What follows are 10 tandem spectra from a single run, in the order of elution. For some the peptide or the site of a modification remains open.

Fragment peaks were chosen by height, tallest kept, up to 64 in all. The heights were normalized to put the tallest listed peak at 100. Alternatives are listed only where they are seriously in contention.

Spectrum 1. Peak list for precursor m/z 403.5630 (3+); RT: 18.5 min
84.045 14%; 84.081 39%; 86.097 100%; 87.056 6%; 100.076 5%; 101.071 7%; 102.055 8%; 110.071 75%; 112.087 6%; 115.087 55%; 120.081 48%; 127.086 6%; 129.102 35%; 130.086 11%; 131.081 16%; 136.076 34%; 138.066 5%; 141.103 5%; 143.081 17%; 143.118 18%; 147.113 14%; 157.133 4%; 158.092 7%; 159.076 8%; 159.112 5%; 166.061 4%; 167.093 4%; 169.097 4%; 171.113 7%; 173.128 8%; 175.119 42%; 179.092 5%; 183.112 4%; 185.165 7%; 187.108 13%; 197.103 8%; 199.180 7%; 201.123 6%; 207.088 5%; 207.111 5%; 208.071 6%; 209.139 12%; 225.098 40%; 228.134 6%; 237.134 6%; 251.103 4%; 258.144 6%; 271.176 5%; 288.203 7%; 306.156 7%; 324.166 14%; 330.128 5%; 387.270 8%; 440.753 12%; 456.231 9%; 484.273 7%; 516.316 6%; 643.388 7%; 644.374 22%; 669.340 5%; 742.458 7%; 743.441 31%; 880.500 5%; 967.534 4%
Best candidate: AAVSHVQQ(+0.98)VLR
ID confidence: good, 95%
Not ruled out: AAVSHVQ(+0.98)QVLR [speculative, 5%]
Positional isomers that this scan does not fully resolve.
PTMs: deamidation on Q8; Explained intensity: 63%; Observed mass: 1207.667 Da
Peak identities for the leading candidate:
mz,ion
175.119,y1
288.203,y2
387.270,y3
516.316,y4
644.374,y5
743.441,y6
880.500,y7
440.753,y7 2+
967.534,y8
484.273,y8 2+
143.081,b2
158.092,y1-NH3
271.176,y2-NH3
115.087,a2
143.118,internal AV-CO
159.112,internal VS-CO
169.097,internal VS-H2O
171.113,internal AV
187.108,internal VS
197.103,internal SH-CO
207.088,internal SH-H2O
209.139,internal HV-CO
225.098,internal SH
228.134,internal VQ
237.134,internal HV
258.144,internal AVS
306.156,internal VSH-H2O
324.166,internal VSH
84.045,immonium Q-NH3
86.097,immonium L/I
101.071,immonium Q
110.071,immonium H
112.087,immonium R-NH3

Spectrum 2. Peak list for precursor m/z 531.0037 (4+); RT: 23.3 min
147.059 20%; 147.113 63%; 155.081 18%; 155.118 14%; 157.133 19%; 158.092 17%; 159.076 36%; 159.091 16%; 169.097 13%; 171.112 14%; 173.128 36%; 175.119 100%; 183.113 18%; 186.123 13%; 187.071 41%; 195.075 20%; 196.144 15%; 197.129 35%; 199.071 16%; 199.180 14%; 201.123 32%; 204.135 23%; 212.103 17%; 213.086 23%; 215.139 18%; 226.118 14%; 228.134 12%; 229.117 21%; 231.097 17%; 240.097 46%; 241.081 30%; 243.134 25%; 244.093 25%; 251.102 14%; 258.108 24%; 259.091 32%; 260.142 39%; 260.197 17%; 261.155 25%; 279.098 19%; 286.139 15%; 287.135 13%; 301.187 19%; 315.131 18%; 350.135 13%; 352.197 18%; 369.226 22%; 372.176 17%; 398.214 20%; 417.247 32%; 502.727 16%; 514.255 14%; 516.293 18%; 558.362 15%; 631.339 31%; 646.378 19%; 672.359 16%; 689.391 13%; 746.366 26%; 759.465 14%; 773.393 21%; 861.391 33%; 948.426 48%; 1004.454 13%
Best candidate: AALDAGAYDAVVC(+71.04)SHHAHGGK
ID confidence: speculative, 35%
Observed mass: 2119.986 Da
Peak identities:
mz,ion
147.113,y1
204.135,y2
261.155,y3
398.214,y4
1004.454,y9
502.727,y9 2+
186.123,y2-H2O

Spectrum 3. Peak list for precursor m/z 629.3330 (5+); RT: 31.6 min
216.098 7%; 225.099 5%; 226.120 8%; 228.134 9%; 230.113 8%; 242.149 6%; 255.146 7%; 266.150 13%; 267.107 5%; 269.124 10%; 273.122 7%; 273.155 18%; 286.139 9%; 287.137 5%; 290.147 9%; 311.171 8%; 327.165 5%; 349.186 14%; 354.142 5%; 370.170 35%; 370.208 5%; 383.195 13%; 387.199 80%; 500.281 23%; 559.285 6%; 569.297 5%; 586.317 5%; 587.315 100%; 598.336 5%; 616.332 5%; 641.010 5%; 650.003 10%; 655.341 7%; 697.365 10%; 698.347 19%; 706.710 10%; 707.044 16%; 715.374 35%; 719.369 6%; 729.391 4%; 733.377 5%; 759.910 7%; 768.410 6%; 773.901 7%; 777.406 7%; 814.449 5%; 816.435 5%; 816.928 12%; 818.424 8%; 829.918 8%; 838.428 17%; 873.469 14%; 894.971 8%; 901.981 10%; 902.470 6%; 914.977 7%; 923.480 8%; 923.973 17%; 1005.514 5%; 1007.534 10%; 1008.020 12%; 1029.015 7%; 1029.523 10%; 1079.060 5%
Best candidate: SGKPIGDIAGRGK(+57.02)ATQSHELGPNVQSLPDR
ID confidence: speculative, 15%
Not ruled out: SGKPIGDIAGRGKATQSH(+57.02)ELGPNVQSLPDR [speculative, 10%]
Positional isomers that this scan does not fully resolve.
Observed mass: 3141.629 Da
Peak identities for the leading candidate:
mz,ion
290.147,y2
387.199,y3
500.281,y4
587.315,y5
715.374,y6
814.449,y7
273.155,b3
370.208,b4
242.149,b5 2+
655.341,b7
650.003,b19 3+
706.710,b21 3+
273.122,y2-NH3
370.170,y3-NH3
697.365,y6-H2O
698.347,y6-NH3
349.186,y6-H2O 2+
1007.534,y9-H2O
829.918,y15-H2O 2+
255.146,b3-H2O
216.098,internal QS
225.099,internal SH
228.134,internal VQ
230.113,internal TQ
267.107,internal HE
269.124,internal GPN
286.139,internal IGD
311.171,internal PNV
354.142,internal SHE
383.195,internal PIGD
707.044,b21 3+ isotope

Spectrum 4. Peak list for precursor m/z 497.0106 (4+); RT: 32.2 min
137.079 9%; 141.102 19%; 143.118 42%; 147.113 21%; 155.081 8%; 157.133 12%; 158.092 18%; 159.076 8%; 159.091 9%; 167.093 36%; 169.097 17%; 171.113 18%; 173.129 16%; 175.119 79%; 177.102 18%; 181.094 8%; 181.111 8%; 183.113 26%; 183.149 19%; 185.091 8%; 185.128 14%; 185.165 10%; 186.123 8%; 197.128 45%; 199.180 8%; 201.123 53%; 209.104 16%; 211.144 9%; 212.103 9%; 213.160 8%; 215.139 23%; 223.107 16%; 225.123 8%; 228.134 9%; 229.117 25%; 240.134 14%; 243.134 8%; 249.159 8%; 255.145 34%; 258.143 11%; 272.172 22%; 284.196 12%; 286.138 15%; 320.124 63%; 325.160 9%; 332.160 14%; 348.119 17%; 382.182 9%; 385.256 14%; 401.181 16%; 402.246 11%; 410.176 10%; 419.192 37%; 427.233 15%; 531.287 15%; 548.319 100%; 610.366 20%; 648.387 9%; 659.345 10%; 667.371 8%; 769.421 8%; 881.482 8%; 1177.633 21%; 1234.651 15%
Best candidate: none found
Observed mass: 1984.013 Da

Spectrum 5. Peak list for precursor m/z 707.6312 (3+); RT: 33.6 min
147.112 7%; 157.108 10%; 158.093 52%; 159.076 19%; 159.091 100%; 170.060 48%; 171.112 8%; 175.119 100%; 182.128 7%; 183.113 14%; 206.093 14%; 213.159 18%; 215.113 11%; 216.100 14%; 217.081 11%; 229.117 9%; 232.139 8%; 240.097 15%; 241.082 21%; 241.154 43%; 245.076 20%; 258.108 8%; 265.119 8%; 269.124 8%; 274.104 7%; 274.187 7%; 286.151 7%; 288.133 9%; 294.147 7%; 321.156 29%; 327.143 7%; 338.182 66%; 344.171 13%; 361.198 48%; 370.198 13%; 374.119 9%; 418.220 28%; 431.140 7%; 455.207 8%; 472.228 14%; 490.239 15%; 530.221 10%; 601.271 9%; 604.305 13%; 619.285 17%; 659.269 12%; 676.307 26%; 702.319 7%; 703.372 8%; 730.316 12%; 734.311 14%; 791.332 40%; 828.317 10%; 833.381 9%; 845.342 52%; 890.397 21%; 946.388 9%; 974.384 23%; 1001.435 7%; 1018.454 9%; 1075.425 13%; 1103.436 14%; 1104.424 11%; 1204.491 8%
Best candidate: WEREEDEEQVDE(+57.02)EWR
ID confidence: tentative, 40%
Not ruled out: WEREEDEEQVD(+57.02)EEWR [speculative, 30%]
Positional isomers that this scan does not fully resolve.
Observed mass: 2119.872 Da
Peak identities for the leading candidate:
mz,ion
175.119,y1
361.198,y2
490.239,y3
676.307,y4
791.332,y5
890.397,y6
1018.454,y7
472.228,b3
601.271,b4
730.316,b5
845.342,b6
974.384,b7
1103.436,b8
157.108,y1-H2O
158.093,y1-NH3
344.171,y2-NH3
659.269,y4-NH3
1001.435,y7-NH3
455.207,b3-NH3
828.317,b6-NH3
288.133,a2
702.319,a5
946.388,a7
1075.425,a8
217.081,internal ED-CO
240.097,internal EQ-H2O
245.076,internal ED
258.108,internal EQ
286.151,internal ER
374.119,internal EED
431.140,internal DE(+57.02)E
530.221,internal REED
159.091,immonium W

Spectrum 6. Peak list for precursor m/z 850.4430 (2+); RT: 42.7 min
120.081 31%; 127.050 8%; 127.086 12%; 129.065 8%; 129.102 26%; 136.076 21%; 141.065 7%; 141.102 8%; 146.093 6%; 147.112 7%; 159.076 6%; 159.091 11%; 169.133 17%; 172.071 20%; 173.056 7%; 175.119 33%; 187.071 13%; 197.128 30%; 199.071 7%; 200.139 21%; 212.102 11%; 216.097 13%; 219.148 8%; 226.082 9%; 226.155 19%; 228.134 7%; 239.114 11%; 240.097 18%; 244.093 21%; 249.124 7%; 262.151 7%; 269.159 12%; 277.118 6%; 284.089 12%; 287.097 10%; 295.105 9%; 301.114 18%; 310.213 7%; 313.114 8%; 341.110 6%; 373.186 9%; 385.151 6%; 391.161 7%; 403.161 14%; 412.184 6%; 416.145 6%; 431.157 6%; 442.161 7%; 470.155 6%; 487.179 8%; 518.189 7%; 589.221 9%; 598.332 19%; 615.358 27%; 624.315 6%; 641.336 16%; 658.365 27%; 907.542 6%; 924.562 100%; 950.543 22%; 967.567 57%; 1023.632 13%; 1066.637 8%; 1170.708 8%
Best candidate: ADGNEFVPVIPK(+43.01)NTR
ID confidence: good, 85%
PTMs: carbamylation on K12; Explained intensity: 36%; Observed mass: 1698.871 Da
Peak identities:
mz,ion
175.119,y1
658.365,y5
967.567,y8
1066.637,y9
187.071,b2
244.093,b3
487.179,b5
373.186,y3-NH3
641.336,y5-NH3
950.543,y8-NH3
226.082,b3-H2O
341.110,b4-NH3
470.155,b5-NH3
159.076,a2
216.097,a3
287.097,internal DGN
301.114,internal GNE
310.213,internal PVI
391.161,internal NEF
120.081,immonium F

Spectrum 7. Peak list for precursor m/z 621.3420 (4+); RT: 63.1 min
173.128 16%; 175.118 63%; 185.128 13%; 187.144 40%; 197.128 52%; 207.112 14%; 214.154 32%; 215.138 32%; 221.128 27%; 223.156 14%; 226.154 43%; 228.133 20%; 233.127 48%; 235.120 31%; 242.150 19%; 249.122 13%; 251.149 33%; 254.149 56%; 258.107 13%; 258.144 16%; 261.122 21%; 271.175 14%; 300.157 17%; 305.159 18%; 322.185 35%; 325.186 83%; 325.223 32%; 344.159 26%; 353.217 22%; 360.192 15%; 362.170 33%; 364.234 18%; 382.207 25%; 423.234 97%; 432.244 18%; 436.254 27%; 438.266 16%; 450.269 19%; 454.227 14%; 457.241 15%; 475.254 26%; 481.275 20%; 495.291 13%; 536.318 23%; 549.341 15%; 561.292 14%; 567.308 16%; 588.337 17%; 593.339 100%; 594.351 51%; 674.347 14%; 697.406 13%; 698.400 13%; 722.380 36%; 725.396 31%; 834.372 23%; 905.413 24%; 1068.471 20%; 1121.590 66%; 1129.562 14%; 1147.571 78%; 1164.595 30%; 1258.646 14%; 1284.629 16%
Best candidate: no reliable match
Observed mass: 2481.339 Da

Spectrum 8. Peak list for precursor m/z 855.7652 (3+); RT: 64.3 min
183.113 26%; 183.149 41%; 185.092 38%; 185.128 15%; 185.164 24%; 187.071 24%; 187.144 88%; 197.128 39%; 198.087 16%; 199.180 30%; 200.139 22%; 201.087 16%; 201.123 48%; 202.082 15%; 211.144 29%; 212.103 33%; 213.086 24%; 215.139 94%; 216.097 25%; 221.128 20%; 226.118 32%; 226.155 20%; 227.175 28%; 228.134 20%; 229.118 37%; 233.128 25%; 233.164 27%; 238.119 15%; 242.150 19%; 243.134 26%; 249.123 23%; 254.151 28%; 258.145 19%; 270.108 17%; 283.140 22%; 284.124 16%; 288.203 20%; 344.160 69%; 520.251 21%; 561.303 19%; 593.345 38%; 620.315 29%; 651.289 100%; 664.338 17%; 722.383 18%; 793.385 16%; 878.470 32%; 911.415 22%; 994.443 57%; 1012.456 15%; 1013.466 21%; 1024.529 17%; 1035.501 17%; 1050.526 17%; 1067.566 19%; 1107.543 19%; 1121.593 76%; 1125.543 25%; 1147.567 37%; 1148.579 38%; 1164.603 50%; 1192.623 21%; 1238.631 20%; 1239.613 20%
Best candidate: HGPVEMPYTLLYPSSK(+43.01)EGLTFR
ID confidence: good, 85%
PTMs: carbamylation on K16; Explained intensity: 29%; Observed mass: 2564.274 Da
Peak identities:
mz,ion
593.345,y5
722.383,y6
1067.566,y9
1164.603,y10
664.338,y11 2+
520.251,b5
651.289,b6
911.415,b8
1012.456,b9
1125.543,b10
1238.631,b11
793.385,b14 2+
1050.526,y9-NH3
1147.567,y10-NH3
994.443,b9-H2O
1107.543,b10-H2O
254.151,internal GPV
1148.579,y10-NH3 isotope

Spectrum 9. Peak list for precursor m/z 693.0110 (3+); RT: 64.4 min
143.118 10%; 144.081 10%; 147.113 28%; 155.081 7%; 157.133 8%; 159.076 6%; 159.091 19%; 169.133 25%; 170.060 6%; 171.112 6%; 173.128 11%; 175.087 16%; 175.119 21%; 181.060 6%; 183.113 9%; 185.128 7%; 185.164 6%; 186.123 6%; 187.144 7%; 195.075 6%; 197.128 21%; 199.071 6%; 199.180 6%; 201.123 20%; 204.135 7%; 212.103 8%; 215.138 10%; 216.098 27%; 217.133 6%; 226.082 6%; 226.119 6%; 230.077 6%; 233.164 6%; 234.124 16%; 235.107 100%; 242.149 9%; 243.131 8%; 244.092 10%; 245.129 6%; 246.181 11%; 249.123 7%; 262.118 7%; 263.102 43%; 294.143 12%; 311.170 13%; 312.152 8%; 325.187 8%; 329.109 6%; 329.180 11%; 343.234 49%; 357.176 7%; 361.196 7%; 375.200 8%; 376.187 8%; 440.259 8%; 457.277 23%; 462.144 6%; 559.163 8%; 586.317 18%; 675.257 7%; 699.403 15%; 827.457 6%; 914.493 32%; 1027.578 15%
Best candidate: N(+0.98)FLSGSDDNVISQIENPVK
ID confidence: fair, 70%
Not ruled out: NFLSGSDDNVISQIENPVK via the M+1 peak [speculative, 15%]; NFLSGSDDN(+0.98)VISQIENPVK [speculative, 10%]
Observed mass: 2076.011 Da
Peak identities for the leading candidate:
mz,ion
147.113,y1
246.181,y2
343.234,y3
457.277,y4
586.317,y5
699.403,y6
827.457,y7
914.493,y8
1027.578,y9
263.102,b2
376.187,b3
235.107,a2
169.133,internal PV-CO
173.128,internal LS-CO
183.113,internal LS-H2O
197.128,internal PV
201.123,internal LS
212.103,internal NP
216.098,internal SQ
226.082,internal EN-H2O
230.077,internal DN
242.149,internal QI
244.092,internal EN
311.170,internal NPV
329.180,internal ISQ
357.176,internal IEN

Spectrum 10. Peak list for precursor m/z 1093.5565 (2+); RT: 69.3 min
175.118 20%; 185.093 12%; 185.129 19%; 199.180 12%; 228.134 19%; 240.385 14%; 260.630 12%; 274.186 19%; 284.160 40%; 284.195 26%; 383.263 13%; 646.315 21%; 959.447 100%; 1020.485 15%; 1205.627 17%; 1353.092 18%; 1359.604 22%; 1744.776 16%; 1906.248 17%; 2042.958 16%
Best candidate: STLLNLLAGDLDPSEGEGEVR via the M+1 peak
ID confidence: good, 90%
PTMs: none; Explained intensity: 61%; Observed mass: 2185.098 Da (M+1 peak)
Peak identities:
mz,ion
175.118,y1
274.186,y2
646.315,y6
959.447,y9
1359.604,y13
284.160,b3-H2O
185.093,internal PS
185.129,internal LA
228.134,internal LN

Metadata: The enzyme used for digestion was trypsin. The fragments were produced by HCD.